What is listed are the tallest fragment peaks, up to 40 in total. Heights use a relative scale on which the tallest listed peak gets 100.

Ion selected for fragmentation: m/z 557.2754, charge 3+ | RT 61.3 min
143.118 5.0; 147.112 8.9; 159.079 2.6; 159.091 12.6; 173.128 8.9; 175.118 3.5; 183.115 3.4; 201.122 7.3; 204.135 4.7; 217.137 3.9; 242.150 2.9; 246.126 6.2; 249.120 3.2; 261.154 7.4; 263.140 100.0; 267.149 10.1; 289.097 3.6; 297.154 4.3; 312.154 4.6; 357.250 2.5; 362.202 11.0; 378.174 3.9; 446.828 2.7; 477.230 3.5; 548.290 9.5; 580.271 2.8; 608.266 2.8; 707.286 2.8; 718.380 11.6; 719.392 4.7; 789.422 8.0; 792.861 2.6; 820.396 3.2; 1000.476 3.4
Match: VTEFMLC[Carbamidomethyl]AGLWTGGK - very strong, 99%
Molecular formula: C75H116N18O21S2
Precursor error: +2.4 ppm
Intensity explained: 40%
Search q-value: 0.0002
Neutral mass: 1668.804 Da
Residues the ladder does not order: V1-T2, E3-F4, L6-C7, G9-L10
Annotation: 147.112 y1; 204.135 y2; 261.154 y3; 362.202 y4; 548.290 y5; 718.380 y7; 789.422 y8; 201.122 b2; 477.230 b4; 608.266 b5; 183.115 b2-H2O; 312.154 b3-H2O; 173.128 a2; 242.150 int. AGL; 289.097 int. C[Carbamidomethyl]AG; 159.091 imm(W)

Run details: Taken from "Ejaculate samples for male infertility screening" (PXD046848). In terms of species, the sample is from Homo sapiens. Experimental condition: material: seminal plasma; clinical group: healthy normozoospermic fertile. Proteins were cut into peptides with trypsin. Measurements were performed with Q Exactive HF as the instrument.